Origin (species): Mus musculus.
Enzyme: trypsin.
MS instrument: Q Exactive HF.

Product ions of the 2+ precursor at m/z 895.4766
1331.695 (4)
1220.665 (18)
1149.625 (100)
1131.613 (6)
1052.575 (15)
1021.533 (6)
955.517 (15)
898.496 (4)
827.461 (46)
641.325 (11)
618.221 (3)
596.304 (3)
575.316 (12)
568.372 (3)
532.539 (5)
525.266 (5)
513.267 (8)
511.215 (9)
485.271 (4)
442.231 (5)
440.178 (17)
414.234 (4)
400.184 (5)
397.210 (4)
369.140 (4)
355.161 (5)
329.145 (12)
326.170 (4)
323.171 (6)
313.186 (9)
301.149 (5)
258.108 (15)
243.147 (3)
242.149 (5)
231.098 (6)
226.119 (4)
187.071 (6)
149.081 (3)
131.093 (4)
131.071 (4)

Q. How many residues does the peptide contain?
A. Number of residues: 19.

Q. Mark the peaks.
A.
- 827.461: y(8)
- 898.496: y(9) +A
- 955.517: y(10) +G
- 1052.575: y(11) +P
- 1149.625: y(12) +P
- 575.316: y(12)^2
- 1220.665: y(13) +A
- 187.071: b(2) +GE
- 258.108: b(3) +A
- 329.145: b(4) +A
- 442.231: b(5) +L
- 641.325: b(7) +QA
- 1131.613: y(12)-H2O
- 1331.695: y(14)-NH3
- 301.149: a(4)
- 414.234: a(5)
- 226.119: internal-PGA
- 242.149: internal-LQ
- 313.186: internal-ALQ
- 323.171: internal-APPG
- 513.267: internal-PTLNS

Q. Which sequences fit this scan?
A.
1) GEAALQAPPGAPPTLNSAK, 99%

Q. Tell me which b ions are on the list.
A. b2, b3, b4, b5 and b7.

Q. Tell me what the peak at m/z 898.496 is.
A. The ion y(9) gives the peak at m/z 898.496; it corresponds to the last 9 residues (APPTLNSAK), charge 1+.

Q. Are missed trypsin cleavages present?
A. Zero missed sites.

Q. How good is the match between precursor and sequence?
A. The error is +0.9 ppm, given a calculated m/z of 895.4758.